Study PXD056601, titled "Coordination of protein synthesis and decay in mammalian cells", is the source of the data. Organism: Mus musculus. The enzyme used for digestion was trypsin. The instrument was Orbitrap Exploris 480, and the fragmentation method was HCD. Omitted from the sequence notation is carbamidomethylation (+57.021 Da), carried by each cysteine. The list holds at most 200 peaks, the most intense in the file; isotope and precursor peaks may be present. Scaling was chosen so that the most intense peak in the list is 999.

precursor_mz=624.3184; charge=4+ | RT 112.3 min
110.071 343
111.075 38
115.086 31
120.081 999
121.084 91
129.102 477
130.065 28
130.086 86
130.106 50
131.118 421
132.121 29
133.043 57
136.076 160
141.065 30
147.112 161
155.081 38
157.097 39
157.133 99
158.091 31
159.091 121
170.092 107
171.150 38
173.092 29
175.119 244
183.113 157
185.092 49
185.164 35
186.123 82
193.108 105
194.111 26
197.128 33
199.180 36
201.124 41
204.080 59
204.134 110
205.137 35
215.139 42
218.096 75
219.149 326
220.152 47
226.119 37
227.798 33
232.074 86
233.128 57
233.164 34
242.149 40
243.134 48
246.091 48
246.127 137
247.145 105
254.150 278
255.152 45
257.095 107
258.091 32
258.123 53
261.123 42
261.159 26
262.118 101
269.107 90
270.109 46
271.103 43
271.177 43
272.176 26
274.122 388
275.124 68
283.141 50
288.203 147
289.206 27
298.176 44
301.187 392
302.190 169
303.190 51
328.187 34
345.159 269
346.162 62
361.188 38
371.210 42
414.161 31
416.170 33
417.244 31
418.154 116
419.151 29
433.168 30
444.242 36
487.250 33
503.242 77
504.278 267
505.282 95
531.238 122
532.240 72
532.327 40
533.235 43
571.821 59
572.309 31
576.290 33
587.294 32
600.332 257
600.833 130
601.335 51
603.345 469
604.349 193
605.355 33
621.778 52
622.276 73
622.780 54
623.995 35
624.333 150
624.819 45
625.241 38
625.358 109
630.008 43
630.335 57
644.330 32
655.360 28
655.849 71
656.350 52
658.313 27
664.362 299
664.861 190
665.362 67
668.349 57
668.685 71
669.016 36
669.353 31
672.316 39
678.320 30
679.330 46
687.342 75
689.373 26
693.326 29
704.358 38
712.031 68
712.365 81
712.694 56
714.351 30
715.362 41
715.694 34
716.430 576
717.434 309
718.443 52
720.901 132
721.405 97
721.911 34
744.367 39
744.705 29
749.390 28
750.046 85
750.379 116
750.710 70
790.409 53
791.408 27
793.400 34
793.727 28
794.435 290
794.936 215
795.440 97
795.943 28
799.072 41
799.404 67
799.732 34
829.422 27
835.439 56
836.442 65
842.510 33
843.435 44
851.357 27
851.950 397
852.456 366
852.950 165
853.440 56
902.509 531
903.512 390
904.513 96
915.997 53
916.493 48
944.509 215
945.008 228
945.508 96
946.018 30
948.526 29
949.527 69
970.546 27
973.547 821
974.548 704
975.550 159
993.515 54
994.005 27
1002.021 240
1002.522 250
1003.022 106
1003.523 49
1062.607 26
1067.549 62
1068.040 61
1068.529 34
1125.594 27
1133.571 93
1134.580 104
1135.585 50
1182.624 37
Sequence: VFNMDGKDFIQGPVREELMLR
Est. probability: 99%
Close rivals: n/a
Modifications: none
Molecular formula: C110H176N30O32S2
Cleavages seen: 16 of 20
Taxon: Mus musculus
Measured neutral mass: 2493.244 Da
Residues the ladder does not order: P13-R15, L18-M19
Fragment matches:
mz,ion
120.081,imm. F
851.950,y14^2
852.456,y14^2+i
219.149,a2
664.362,y11^2
794.435,y13^2
254.150,int GPV
504.278,int KDFI
600.332,y10^2
1002.522,y17^2+i
175.119,y1
1002.021,y17^2
945.008,y16^2+i
794.936,y13^2+i
944.509,y16^2
664.861,y11^2+i
288.203,y2
720.901,y12^2
600.833,y10^2+i
750.379,y19^3+i
1003.022,y17^2+2i
247.145,b2
721.405,y12^2+i
795.440,y13^2+2i
945.508,y16^2+2i
505.282,int KDFI+i
121.084,imm. F+i
750.046,y19^3
712.365,y18^3+i
655.849,y11-NH3^2
668.685,y17^3+i
750.710,y19^3+2i
712.031,y18^3
799.404,y20^3+i
665.362,y11^2+2i
1067.549,y18^2
571.821,y9^2
668.349,y17^3
712.694,y18^3+2i
993.515,y17-NH3^2
915.997,y15^2
790.409,y6
656.350,y11-NH3^2+i
601.335,y10^2+2i
283.141,int QGP
1003.523,y17^2+3i
916.493,y15^2+i
220.152,a2+i
255.152,int GPV+i
843.435,y14-NH3^2
271.177,y2-NH3
630.008,y16^3
799.072,y20^3
532.327,y4
361.188,b3
1182.624,y10-NH3
669.016,y17^3+2i
721.911,y12^2+2i
799.732,y20^3+2i
158.091,y1-NH3
669.353,y17^3+3i
946.018,y16^2+3i
795.943,y13^2+3i
655.360,y11-H2O^2
289.206,y2+i
791.408,y6+i